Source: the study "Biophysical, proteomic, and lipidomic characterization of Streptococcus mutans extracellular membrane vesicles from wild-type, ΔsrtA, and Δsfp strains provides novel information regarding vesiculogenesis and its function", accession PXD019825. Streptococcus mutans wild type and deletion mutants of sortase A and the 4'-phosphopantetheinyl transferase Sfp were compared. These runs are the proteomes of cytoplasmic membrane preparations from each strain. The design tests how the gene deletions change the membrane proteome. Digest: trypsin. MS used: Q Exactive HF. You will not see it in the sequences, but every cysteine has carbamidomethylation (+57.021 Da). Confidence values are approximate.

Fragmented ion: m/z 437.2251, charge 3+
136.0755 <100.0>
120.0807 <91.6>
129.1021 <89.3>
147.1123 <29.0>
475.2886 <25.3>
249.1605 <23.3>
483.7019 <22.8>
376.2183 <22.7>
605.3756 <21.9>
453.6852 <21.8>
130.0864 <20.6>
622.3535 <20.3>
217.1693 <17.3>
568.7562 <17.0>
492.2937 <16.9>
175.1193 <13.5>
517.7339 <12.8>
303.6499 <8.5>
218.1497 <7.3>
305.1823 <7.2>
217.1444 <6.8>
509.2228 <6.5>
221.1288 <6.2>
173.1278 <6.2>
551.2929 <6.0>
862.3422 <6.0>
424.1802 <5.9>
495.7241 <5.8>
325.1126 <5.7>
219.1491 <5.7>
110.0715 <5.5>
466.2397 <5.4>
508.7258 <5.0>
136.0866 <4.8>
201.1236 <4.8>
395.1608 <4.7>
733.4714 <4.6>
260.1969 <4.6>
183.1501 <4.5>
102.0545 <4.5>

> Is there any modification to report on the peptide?
No.

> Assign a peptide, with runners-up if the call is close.
EGSSVDIFVASAK (0.99)

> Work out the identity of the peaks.
102.0545 a1
120.0807 imm F
129.1021 y1-H2O
130.0864 y1-NH3
147.1123 y1
201.1236 y2-NH3
218.1497 y2
305.1823 y3
376.2183 y4
475.2886 y5
622.3535 y6

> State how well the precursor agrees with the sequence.
Calc. m/z 437.2260, error -2.0 ppm.

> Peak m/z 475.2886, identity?
The ion y5 gives the peak at m/z 475.2886; it corresponds to the last 5 residues (VASAK), charge 1+.